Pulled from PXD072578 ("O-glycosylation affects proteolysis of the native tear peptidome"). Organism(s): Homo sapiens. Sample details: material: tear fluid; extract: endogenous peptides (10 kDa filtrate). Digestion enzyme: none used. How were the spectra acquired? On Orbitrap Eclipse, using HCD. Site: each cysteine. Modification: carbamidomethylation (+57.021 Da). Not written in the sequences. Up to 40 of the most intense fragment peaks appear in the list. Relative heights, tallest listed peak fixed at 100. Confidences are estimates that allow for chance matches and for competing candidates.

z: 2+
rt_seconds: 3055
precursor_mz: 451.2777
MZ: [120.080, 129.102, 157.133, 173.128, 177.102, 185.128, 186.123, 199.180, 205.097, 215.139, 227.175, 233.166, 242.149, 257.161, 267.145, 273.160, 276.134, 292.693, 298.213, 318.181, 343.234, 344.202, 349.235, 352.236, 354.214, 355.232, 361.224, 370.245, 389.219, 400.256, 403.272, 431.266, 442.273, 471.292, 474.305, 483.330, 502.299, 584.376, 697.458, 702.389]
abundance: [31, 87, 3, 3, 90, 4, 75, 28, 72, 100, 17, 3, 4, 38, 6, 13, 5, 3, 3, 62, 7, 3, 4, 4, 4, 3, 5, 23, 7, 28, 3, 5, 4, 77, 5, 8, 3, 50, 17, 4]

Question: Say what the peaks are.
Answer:
- 120.080: Imm-F
- 157.133: internal-LA-CO
- 177.102: a(2)
- 185.128: internal-LA
- 186.123: internal-GK
- 199.180: internal-LL-CO
- 205.097: b(2)
- 215.139: y(2)
- 227.175: internal-LL
- 242.149: internal-LAG
- 257.161: internal-AGK
- 292.693: y(6)^2
- 298.213: internal-LLA
- 318.181: b(3)
- 343.234: y(3)
- 349.235: y(7)^2
- 354.214: internal-AGKP
- 355.232: internal-LLAG
- 370.245: internal-LAGK
- 400.256: y(4)
- 403.272: a(4)
- 431.266: b(4)
- 442.273: parent-H2O^2
- 471.292: y(5)
- 474.305: a(5)
- 502.299: b(5)
- 584.376: y(6)
- 697.458: y(7)

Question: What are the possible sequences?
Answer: GFLLAGKPV [confident]

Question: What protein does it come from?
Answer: Secretoglobin family 1D member 1 (SCGB1D1, O95968), residues 33 to 41.

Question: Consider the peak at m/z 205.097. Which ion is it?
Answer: m/z 205.097 is b(2): the first 2 residues (GF), charge 1+.

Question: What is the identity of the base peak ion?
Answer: At m/z 215.139: y(2), corresponding to the last 2 residues (PV), charge 1+.